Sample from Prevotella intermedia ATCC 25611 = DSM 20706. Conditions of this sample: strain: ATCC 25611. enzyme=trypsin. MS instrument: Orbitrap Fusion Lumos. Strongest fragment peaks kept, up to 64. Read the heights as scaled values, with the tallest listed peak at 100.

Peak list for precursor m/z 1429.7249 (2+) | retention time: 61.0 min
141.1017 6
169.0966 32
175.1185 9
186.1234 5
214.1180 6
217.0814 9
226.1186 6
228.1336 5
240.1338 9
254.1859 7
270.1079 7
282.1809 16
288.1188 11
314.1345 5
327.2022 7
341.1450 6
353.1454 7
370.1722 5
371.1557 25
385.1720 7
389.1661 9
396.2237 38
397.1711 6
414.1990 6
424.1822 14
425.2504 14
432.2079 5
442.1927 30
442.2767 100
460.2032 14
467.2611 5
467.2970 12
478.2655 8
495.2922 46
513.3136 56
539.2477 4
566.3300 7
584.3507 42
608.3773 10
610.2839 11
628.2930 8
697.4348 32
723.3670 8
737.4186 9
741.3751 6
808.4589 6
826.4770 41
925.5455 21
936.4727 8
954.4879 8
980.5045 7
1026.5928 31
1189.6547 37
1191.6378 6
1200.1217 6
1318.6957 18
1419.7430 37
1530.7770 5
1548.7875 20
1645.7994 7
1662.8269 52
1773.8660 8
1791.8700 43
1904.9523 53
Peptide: TN[+0.9840]ATAPAINVLENETEYTVELAAPGLR
Certainty: 98%
Modified residues: deamidation on N2 | Precursor error: +0.2 ppm | Cleavages seen: 21 of 26 | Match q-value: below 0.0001 | Observed mass: 2857.435 Da | Stretches of unproven order: T1-N2, P6-A7, N9-V10, P24-L26
Fragment annotation: 442.28 y4, 513.31 y5, 1904.95 y17, 1662.83 y15, 495.29 internal PAINV, 1791.87 y16, 584.35 y6, 826.48 y8, 396.22 internal PAIN, 1189.65 y11, 1419.74 y13, 697.43 y7, 169.10 internal AP, 1026.59 y10, 442.19 b5-H2O, 371.16 b4-H2O, 925.55 y9, 1548.79 y14, 1318.70 y12, 282.18 internal PAI, 425.25 y4-NH3, 460.20 b5, 288.12 b3, 610.28 b7-H2O, 608.38 internal PAINVL, 240.13 internal APA, 175.12 y1, 389.17 b4, 217.08 b2, 954.49 b10, 628.29 b7, 723.37 b8-H2O, 936.47 b10-H2O, 1773.87 y16-H2O, 327.20 internal INV, 270.11 b3-H2O, 1645.80 y15-NH3, 808.46 y8-H2O, 214.12 internal NV, 226.12 internal APG, 741.38 b8, 141.10 internal AP-CO, 1200.12 y22++, 432.21 a5, 228.13 internal IN, 1530.78 y14-H2O, 186.12 internal NV-CO, 539.25 b6-H2O